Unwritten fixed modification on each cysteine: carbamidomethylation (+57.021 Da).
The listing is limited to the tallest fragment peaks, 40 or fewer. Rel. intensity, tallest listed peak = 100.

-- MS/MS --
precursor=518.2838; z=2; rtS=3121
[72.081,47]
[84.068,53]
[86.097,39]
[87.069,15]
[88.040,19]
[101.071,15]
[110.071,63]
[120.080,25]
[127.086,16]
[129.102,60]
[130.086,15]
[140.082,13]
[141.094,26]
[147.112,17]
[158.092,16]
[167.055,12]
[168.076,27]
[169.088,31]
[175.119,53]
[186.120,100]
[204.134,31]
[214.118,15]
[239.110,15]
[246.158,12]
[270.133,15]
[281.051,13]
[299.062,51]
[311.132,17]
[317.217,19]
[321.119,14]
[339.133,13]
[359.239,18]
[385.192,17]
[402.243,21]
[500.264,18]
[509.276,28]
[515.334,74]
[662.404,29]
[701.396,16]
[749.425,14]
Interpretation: QGTSFGVLAR
Match confidence: near certain, 99%
PTMs: none
Elemental formula: C45H74N14O14
Share of listed intensity explained: 36%
Bonds covered: 6 of 9
Protein: O-antigen polysaccharide polymerase Wzy (SP_1364, A0A0H2UQG6)
Organism: Streptococcus pneumoniae
Neutral mass: 1034.553 Da
Stretches of unproven order: Q1-T3, G6-V7
Fragment matches:
  515.334 y5
  175.119 y1
  72.081 immonium V
  86.097 immonium L/I
  662.404 y6
  509.276 precursor-H2O(2+)
  168.076 b2-H2O
  120.080 immonium F
  359.239 y3
  158.092 a2
  101.071 a1
  749.425 y7
  246.158 y2

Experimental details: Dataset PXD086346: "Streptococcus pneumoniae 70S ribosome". The sample was sourced from Streptococcus pneumoniae TIGR4. Conditions of this sample: strain: TIGR4; material: purified 70S ribosome; extract: in-gel trypsin digest, three gel slices. Cleaved with trypsin. MS instrument: Q Exactive HF.